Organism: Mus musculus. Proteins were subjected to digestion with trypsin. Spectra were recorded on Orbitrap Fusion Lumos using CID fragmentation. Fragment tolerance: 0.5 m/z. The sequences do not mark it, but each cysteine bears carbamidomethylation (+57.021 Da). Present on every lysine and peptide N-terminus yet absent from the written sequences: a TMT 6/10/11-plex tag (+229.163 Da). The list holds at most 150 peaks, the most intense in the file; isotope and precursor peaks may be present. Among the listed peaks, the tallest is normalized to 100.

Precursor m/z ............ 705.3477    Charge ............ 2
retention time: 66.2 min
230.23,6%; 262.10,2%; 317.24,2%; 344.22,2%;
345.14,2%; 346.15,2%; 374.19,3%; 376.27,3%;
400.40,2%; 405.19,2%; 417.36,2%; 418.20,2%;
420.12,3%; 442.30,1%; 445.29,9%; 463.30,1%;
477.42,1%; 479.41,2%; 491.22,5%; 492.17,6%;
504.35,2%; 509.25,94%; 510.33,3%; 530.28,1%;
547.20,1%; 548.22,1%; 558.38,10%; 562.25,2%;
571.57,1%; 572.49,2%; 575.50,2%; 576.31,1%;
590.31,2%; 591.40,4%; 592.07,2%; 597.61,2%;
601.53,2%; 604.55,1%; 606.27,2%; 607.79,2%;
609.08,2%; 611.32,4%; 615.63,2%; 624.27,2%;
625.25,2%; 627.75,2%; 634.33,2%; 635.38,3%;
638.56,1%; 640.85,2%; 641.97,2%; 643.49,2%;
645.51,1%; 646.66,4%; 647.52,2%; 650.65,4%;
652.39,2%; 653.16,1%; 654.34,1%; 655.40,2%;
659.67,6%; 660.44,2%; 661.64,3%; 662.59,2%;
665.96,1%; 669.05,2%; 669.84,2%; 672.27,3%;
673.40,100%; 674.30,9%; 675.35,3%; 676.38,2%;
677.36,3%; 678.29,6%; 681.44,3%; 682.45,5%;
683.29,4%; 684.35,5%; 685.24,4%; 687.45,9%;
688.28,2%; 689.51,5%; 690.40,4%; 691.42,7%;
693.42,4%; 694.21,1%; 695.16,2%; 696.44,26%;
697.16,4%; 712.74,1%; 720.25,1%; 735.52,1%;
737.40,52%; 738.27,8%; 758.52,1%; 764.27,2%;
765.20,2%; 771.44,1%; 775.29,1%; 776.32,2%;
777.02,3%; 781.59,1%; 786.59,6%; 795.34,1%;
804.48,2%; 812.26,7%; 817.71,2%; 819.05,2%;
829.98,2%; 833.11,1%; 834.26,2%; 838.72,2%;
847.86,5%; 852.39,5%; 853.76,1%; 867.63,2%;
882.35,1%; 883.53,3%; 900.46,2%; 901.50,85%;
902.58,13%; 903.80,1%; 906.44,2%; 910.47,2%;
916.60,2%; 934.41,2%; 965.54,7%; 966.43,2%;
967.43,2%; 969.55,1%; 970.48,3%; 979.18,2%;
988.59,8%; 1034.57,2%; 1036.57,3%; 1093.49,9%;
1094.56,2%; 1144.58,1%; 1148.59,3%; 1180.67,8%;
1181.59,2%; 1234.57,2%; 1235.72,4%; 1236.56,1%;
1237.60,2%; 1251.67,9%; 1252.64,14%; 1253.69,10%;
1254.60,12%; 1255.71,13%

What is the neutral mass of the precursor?
1408.681 Da, from (m/z − 1.00728) × 2.

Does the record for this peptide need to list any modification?
No, there is none to report.

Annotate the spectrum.
509.25,y4
624.27,y5 +D
737.40,y6 +L
852.39,y7 +D
965.54,y8 +L
1036.57,y9 +A
1093.49,y10 +G
317.24,b1 +S
374.19,b2 +G
445.29,b3 +A
558.38,b4 +L
673.40,b5 +D
786.59,b6 +L
901.50,b7 +D
988.59,b8 +S
1148.59,b9 +C
1235.72,b10 +S
491.22,y4-H2O
492.17,y4-NH3
883.53,b7-H2O
970.48,b8-H2O
696.44,precursor-H2O 2+
510.33,y4 isotope
674.30,b5 isotope
738.27,y6 isotope
902.58,b7 isotope
966.43,y8 isotope
1094.56,y10 isotope
1236.56,b10 isotope

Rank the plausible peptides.
SGALDLDSCSR 0.99

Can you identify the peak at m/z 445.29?
The signal at m/z 445.29 corresponds to b3, namely the first 3 residues (SGA), charge 1+.

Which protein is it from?
Myogenesis-regulating glycosidase (Myorg, Q69ZQ1), residues 116 to 126.